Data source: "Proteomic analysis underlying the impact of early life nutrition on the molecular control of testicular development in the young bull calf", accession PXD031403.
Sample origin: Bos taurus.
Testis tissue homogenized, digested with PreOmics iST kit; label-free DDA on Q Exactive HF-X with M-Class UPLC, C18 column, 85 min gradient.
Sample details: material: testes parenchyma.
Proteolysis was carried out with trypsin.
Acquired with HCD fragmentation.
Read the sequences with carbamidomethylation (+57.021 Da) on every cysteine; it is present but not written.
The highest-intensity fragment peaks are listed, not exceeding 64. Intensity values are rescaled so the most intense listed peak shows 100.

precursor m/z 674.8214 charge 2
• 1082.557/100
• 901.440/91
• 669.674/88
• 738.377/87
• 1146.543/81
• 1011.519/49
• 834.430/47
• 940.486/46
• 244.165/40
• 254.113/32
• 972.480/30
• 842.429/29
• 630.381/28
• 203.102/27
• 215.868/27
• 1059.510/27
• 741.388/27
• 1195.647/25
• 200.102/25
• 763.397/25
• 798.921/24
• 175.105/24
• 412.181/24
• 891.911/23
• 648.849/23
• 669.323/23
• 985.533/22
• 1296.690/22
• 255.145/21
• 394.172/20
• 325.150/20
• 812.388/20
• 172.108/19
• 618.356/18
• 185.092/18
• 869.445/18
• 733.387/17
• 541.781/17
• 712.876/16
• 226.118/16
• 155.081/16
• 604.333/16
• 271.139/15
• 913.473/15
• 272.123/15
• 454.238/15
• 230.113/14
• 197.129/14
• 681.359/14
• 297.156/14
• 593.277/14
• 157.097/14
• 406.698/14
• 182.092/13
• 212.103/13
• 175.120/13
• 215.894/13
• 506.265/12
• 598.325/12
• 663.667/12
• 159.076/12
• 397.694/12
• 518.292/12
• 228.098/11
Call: TTSSAYGYTLER
Certainty: 99%
Modified residues: none
Chemical formula: C58H89N15O22
Error: -1.8 ppm
Bonds covered: 8 of 11
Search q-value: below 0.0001
Protein match: Pyruvate dehydrogenase phosphatase regulatory subunit, mitochondrial (PDPR, O46504)
Protein positions: 798-809
Protein's organism: Bos taurus
Fragment assignments:
• 1082.557/100 [?]
• 901.440/91 [y7]
• 669.674/88 [?]
• 738.377/87 [y6]
• 1146.543/81 [y10]
• 1011.519/49 [?]
• 834.430/47 [?]
• 940.486/46 [?]
• 244.165/40 [?]
• 254.113/32 [?]
• 972.480/30 [y8]
• 842.429/29 [?]
• 630.381/28 [?]
• 203.102/27 [b2]
• 215.868/27 [?]
• 1059.510/27 [y9]
• 741.388/27 [?]
• 1195.647/25 [?]
• 200.102/25 [?]
• 763.397/25 [?]
• 798.921/24 [?]
• 175.105/24 [a2]
• 412.181/24 [?]
• 891.911/23 [?]
• 648.849/23 [?]
• 669.323/23 [?]
• 985.533/22 [?]
• 1296.690/22 [?]
• 255.145/21 [?]
• 394.172/20 [?]
• 325.150/20 [?]
• 812.388/20 [?]
• 172.108/19 [?]
• 618.356/18 [?]
• 185.092/18 [b2-H2O]
• 869.445/18 [?]
• 733.387/17 [?]
• 541.781/17 [?]
• 712.876/16 [?]
• 226.118/16 [?]
• 155.081/16 [?]
• 604.333/16 [?]
• 271.139/15 [?]
• 913.473/15 [?]
• 272.123/15 [b3-H2O]
• 454.238/15 [?]
• 230.113/14 [?]
• 197.129/14 [?]
• 681.359/14 [y5]
• 297.156/14 [?]
• 593.277/14 [?]
• 157.097/14 [?]
• 406.698/14 [?]
• 182.092/13 [?]
• 212.103/13 [?]
• 175.120/13 [y1]
• 215.894/13 [?]
• 506.265/12 [?]
• 598.325/12 [?]
• 663.667/12 [?]
• 159.076/12 [?]
• 397.694/12 [?]
• 518.292/12 [y4]
• 228.098/11 [?]
Further peaks fit a co-eluting peptide: QAAASATQTIAAAQHATSTPK, charge 3, m/z 675.68; its peaks: b2 200.102, y2 244.165, b3 271.139, y6 604.333, y7 741.388, y8 869.445, y9 940.486, y10 1011.519, y11 1082.557, y12 1195.647, y13 1296.690